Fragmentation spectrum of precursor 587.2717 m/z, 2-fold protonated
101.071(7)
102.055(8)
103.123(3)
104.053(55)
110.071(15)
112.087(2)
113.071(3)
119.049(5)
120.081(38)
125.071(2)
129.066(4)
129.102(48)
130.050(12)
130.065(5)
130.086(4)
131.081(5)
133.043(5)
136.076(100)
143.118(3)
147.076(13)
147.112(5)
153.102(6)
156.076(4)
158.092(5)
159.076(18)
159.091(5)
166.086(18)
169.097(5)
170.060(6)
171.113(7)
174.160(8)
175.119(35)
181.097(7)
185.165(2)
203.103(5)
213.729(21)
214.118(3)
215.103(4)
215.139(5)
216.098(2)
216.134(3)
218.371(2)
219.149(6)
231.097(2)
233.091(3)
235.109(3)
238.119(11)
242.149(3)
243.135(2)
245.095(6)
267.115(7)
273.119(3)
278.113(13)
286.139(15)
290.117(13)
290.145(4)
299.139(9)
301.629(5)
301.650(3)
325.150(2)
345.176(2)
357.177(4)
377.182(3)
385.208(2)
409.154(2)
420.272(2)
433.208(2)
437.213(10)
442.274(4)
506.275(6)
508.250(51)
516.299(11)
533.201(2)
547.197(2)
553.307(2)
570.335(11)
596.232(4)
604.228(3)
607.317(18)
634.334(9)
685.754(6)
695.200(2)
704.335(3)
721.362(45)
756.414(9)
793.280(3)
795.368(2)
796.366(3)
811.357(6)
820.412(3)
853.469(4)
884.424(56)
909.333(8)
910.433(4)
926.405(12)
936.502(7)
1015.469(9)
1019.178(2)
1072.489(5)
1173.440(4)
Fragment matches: y1 +R at 175.119; y2 +D at 290.145; y3 +F at 437.213; y4 +A at 508.250; y5 +V at 607.317; y6 +N at 721.362; y7 +Y at 884.424; y8 +M at 1015.469; y9 +G at 1072.489; b2 +TG at 159.076; b3 +M at 290.117; y1-NH3 at 158.092; y2-NH3 at 273.119; y6-NH3 at 704.335; a2 at 131.081; VA-CO internal at 143.118; VA internal at 171.113; NV internal at 214.118; YN internal at 278.113; YNV internal at 377.182; MYN internal at 409.154; VAFD internal at 433.208; imm(M) at 104.053; imm(R-NH3) at 112.087; imm(F) at 120.081; imm(Y) at 136.076
Possible identities:
  TGMYNVAFDR	almost certain, 99%
PTMs: none
Molecular formula: C51H76N14O16S
Intensity explained: 53%
Bond coverage: 9 of 9
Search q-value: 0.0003
Residues whose order the peaks leave open: none

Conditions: The sample originates from Xenopus laevis. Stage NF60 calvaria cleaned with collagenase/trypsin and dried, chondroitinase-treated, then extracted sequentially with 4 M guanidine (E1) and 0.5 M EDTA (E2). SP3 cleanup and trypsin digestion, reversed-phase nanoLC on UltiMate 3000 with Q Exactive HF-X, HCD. The sample: material: calvaria bone (frontoparietal); time: stage NF60 (metamorphic tadpole). The digestion used trypsin. Acquired on Q Exactive HF-X. Charge deconvolution was applied to those fragments whose charge was readable.